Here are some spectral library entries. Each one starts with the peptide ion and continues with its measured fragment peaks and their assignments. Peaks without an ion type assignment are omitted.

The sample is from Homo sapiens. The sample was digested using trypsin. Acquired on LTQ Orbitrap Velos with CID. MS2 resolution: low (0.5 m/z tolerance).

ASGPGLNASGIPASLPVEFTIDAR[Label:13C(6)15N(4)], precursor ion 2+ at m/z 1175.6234
    732.41, 5 y6
    861.30, 4 y7
    907.42, 16 b11-H2O
    925.46, 13 b11
    1057.48, 31 y9
    1058.54, 15 y9 M+1
    1140.47, 11 y23^2
    1257.56, 8 y11
    1258.55, 8 y11 M+1
    1275.61, 5 b15-H2O
    1276.68, 6 b15-NH3
    1293.71, 6 b15
    1294.65, 5 b15 M+1
    1425.69, 100 y13
    1426.70, 76 y13 M+1
    1538.82, 4 y14
    1595.83, 4 y15
    1682.71, 6 y16
    1683.73, 4 y16 M+1
    1866.98, 3 b20
Match probability: 0.99

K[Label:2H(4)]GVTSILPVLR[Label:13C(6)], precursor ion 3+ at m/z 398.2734
    245.71, 40 y4^2
    302.21, 8 y5^2
    352.26, 20 b7^2
    490.28, 100 y4
    491.37, 13 y4 M+1
    590.31, 63 b6
    591.29, 17 b6 M+1
    603.35, 4 y5
    703.41, 9 b7
    704.49, 3 b7 M+1
Match probability: 0.90

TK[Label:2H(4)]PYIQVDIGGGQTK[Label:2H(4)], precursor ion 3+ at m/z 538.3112
    252.15, 4 y2
    332.67, 6 y7^2
    475.42, 29 b8^2
    494.23, 33 y5 or b4
    504.93, 48 y14^3
    551.20, 100 y6
    552.20, 35 y6 M+1
    607.34, 8 b5
    664.31, 18 y7
    665.36, 8 y7 M+1
    681.51, 8 b13^2 or y13-H2O^2
    690.50, 42 y13^2
    735.35, 11 b6
    736.39, 5 b6 M+1
    779.34, 21 y8
    780.29, 10 y8 M+1
    834.38, 8 b7
    878.47, 7 y9
    949.39, 20 b8
    950.43, 10 b8 M+1
Match probability: 0.99